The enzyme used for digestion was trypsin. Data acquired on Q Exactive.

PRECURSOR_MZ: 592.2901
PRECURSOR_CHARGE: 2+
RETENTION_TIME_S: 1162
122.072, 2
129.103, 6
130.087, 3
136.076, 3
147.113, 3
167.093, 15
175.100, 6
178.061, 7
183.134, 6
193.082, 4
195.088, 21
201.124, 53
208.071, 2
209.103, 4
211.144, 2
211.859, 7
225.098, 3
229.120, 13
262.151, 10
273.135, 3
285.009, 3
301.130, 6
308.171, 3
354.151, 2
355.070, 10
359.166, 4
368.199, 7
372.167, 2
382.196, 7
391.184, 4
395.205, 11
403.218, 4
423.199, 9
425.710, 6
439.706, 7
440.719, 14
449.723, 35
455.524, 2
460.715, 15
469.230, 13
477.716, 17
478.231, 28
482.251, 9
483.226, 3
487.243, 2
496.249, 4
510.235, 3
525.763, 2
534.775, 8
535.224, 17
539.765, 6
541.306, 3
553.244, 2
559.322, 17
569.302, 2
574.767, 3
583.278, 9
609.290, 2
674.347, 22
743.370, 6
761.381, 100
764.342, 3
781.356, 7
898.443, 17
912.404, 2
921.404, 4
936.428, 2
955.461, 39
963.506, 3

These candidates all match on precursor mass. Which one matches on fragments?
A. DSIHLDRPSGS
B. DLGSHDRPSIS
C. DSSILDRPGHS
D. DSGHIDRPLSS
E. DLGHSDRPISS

The answer is E. Matched b and y ions per candidate: 2 for A, 15 for B, 2 for C, 11 for D and 18 for E.

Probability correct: 99%
Marked peaks:
  167.093 internal GH-CO
  193.082 y2
  195.088 internal GH
  201.124 a2
  211.144 internal PI
  225.098 internal HS
  229.120 b2
  308.171 internal LGH
  359.166 internal SDR
  391.184 b7²⁺
  395.205 a4
  403.218 y4
  423.199 b4
  439.706 b8²⁺
  440.719 y8-H2O²⁺
  449.723 y8²⁺
  469.230 y9-H2O²⁺
  478.231 y9²⁺
  487.243 b9-H2O²⁺
  496.249 b9²⁺
  510.235 b5
  525.763 y10-H2O²⁺
  534.775 y10²⁺
  539.765 b10²⁺
  541.306 y5-H2O
  559.322 y5
  583.278 prec-H2O²⁺
  674.347 y6
  743.370 y7-H2O
  761.381 y7
  764.342 b7-NH3
  781.356 b7
  898.443 y8
  955.461 y9